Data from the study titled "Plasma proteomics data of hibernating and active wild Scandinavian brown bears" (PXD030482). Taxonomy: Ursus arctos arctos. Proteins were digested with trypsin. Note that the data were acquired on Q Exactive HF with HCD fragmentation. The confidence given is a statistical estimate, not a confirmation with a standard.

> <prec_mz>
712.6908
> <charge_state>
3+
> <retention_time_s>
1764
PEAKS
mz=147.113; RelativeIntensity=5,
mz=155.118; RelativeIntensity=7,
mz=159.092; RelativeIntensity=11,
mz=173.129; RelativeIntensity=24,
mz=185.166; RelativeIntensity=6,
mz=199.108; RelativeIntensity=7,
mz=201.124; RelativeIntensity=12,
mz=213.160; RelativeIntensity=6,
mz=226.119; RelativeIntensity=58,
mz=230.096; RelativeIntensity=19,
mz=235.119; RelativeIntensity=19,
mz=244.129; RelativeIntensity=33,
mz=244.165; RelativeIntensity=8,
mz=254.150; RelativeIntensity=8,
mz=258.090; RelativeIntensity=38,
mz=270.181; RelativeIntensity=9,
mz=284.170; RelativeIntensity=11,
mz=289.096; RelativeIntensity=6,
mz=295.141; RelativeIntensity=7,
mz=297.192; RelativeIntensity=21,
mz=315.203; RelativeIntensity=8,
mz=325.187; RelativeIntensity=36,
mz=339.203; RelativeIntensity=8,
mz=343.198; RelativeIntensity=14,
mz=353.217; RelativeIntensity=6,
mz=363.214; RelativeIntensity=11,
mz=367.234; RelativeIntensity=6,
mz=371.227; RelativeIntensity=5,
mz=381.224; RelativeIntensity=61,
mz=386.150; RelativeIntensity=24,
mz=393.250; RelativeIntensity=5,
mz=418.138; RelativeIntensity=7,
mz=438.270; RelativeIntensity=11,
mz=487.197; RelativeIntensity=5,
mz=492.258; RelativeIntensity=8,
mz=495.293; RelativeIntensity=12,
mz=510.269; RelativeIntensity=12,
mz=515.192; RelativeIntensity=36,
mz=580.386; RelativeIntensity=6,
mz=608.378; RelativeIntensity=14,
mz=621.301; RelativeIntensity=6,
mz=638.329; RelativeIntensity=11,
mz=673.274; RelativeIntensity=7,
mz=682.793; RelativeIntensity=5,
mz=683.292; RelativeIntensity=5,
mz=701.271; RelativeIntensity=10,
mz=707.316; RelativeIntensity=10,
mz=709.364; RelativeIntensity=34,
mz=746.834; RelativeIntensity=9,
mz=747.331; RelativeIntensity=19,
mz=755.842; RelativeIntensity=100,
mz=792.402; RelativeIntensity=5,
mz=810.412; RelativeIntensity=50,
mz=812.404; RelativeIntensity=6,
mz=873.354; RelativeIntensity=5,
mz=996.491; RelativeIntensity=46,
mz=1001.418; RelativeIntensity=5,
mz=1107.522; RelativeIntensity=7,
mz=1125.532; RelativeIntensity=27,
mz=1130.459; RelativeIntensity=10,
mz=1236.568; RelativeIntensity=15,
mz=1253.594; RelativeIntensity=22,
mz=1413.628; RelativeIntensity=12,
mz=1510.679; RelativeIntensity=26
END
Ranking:
1) AATVLGIPC(cam)QEWTAQEPHK 99%
Mods: carbamidomethylation on C9
Elemental formula: C94H146N26O29S
Theoretical neutral mass: 2135.0470 Da
Error: +1.7 ppm
Share of listed intensity explained: 87%
Cleavages seen: 14 of 18
Order taken from the database: A1-T3, L5-I7
Peak identities: 755.84: y12++; 381.22: y3; 226.12: b3-H2O; 810.41: y7; 996.49: y8; 258.09: internal PC(cam); 515.19: internal PC(cam)QE; 325.19: b4-H2O; 709.36: y6; 244.13: b3; 1125.53: y9; 1510.68: y12; 386.15: internal PC(cam)Q; 173.13: internal TV-CO; 1253.59: y10; 747.33: y12-NH3++; 235.12: internal PH; 230.10: internal PC(cam)-CO; 1236.57: y10-NH3; 608.38: b7-H2O; 343.20: b4; 495.29: b6-H2O; 1413.63: y11; 201.12: internal TV; 510.27: y4; 284.17: y2; 159.09: Imm-W; 638.33: y5; 363.21: y3-H2O; 438.27: b5-H2O; 701.27: internal PC(cam)QEW; 707.32: y11++; 746.83: y12-H2O++; 270.18: internal VLG; 492.26: y4-H2O; 315.20: a4; 1107.52: y9-H2O; 418.14: internal C(cam)QE; 213.16: internal VL; 289.10: internal C(cam)Q; 185.17: internal VL-CO; 621.30: y5-NH3; 371.23: internal TVLG; 792.40: y7-H2O; 147.11: y1